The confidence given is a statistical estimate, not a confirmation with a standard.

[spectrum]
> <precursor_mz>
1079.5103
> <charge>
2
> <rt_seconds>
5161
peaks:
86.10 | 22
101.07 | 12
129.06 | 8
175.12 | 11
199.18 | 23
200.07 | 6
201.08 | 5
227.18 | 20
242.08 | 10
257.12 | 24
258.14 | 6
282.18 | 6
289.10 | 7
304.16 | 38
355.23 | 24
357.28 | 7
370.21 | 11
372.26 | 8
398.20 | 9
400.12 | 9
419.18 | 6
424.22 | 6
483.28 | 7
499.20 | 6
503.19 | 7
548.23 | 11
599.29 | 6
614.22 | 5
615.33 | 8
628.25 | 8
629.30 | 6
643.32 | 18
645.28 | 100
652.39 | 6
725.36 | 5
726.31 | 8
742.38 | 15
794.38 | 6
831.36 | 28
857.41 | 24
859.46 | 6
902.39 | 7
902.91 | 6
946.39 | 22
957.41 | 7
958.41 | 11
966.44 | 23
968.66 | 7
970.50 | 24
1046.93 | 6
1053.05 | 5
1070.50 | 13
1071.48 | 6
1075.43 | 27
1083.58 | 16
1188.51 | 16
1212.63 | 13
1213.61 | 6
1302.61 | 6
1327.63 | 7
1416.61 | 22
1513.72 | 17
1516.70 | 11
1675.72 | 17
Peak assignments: L/I immonium at 86.10, Q immonium at 101.07, y1 at 175.12, a2 at 199.18, b2 at 227.18, internal QQ at 257.12, y2 at 304.16, b3 at 355.23, y3 at 419.18, b4 at 483.28, internal QC[+57.0215]VD at 503.19, y4 at 548.23, a5 at 615.33, y5-17 at 628.25, b5 at 643.32, y5 at 645.28, b6-17 at 725.36, b6 at 742.38, y6 at 831.36, b7 at 857.41, y14^2 at 902.39, y7 at 946.39, y15-18^2 at 957.41, y15^2 at 966.44, b8 at 970.50, p-18^2 at 1070.50, y8 at 1075.43, b9 at 1083.58, y9 at 1188.51, b10 at 1212.63, b11 at 1327.63, y11 at 1416.61, b12 at 1513.72, y13 at 1675.72
Matches:
#1 IIQQC[+57.0215]VDLLEDWPEDER, confident, 99%
PTMs: carbamidomethylation on C5; Molecular formula: C93H144N24O33S; Monoisotopic mass: 2157.0048 Da; Mass error: +0.6 ppm; Bond coverage: 15 of 16; Protein match: NADH dehydrogenase, subunit CD (Ubiquinone) (nuoCD, I3R386); Position in protein: 456-472; Organism: Haloferax mediterranei; Precursor neutral mass: 2157.006 Da

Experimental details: The sample under study is from Haloferax mediterranei ATCC 33500. The sample: strain: R-4 (ATCC 33500); material: membrane fraction (detergent micelles); genotype: wild type; treatment: anaerobic with 50 mM nitrate (denitrifying); time: 6 days anaerobic incubation; medium: 20% salt water with 0.5% yeast extract; extract: Triton X-100 solubilised membrane proteins; method: reversed-phase peptide LC, positive ESI QTOF, Auto MS/MS. Peptides were generated by digestion with trypsin. Acquired with CID fragmentation.